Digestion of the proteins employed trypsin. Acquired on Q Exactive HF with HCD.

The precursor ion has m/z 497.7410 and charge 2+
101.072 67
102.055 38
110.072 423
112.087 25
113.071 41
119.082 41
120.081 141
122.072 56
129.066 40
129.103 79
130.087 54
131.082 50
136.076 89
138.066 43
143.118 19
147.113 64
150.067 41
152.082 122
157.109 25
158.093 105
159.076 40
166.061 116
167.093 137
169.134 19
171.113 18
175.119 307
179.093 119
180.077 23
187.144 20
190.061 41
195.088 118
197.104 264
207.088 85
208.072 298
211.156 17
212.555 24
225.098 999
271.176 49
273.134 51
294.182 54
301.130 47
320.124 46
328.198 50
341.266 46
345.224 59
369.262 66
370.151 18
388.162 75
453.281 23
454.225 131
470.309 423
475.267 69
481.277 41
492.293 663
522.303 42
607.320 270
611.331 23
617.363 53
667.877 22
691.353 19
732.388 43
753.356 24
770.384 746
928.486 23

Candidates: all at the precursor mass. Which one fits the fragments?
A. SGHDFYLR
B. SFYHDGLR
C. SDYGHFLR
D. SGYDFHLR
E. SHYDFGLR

Which one? E, SHYDFGLR.

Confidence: almost certain, 99%
Peak annotations:
- 175.119: y1
- 345.224: y3
- 492.293: y4
- 607.320: y5
- 770.384: y6
- 454.225: y7²⁺
- 225.098: b2
- 388.162: b3
- 157.109: y1-H2O
- 158.093: y1-NH3
- 271.176: y2-NH3
- 328.198: y3-NH3
- 475.267: y4-NH3
- 753.356: y6-NH3
- 207.088: b2-H2O
- 370.151: b3-H2O
- 197.104: a2
- 143.118: GL-CO internal
- 171.113: GL internal
- 273.134: HY-CO internal
- 301.130: HY internal
- 320.124: DFG internal
- 110.072: H immonium
- 112.087: R-NH3 immonium
- 120.081: F immonium
- 136.076: Y immonium